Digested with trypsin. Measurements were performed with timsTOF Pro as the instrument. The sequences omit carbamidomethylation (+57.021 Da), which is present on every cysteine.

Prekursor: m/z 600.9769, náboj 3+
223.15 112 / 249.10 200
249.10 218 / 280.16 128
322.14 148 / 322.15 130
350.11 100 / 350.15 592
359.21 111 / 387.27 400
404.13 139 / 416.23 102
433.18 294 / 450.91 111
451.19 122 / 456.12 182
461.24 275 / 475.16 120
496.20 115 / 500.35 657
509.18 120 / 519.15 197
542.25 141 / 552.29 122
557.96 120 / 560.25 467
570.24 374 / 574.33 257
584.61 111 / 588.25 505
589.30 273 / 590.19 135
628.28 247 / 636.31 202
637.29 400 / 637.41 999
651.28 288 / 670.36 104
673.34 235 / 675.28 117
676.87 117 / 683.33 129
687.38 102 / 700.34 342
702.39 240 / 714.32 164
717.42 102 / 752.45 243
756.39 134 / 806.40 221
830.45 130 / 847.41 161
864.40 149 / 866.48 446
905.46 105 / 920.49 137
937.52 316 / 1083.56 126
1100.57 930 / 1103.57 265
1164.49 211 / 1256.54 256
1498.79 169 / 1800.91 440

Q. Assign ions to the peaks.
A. 387.27 y3 +IVR | 500.35 y4 +L | 637.41 y5 +H | 752.45 y6 +D | 866.48 y7 +N | 937.52 y8 +A | 1100.57 y9 +Y | 249.10 b2 +[Gln->pyro-Glu]-QH | 350.15 b3 +T | 451.19 b4 +T | 588.25 b5 +H | 864.40 b7 +LY | 1164.49 b10 +AND | 651.28 b11++ +H | 920.49 y8-NH3 | 1083.56 y9-NH3 | 433.18 b4-H2O | 570.24 b5-H2O | 683.33 b6-H2O | 322.15 a3 | 560.25 a5 | 1800.91 parent

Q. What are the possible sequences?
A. {"[Gln->pyro-Glu]-QHTTHLYANDHLIVR": 0.99}

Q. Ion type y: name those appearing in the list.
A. y3, y4, y5, y6, y7, y8 and y9.

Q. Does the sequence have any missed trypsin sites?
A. The peptide contains none.

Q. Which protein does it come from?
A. protein-glutamine gamma-glutamyltransferase (F13A, C0H9Z9, Salmo salar), residues 72 to 86 (other genes whose proteins hold it: 1).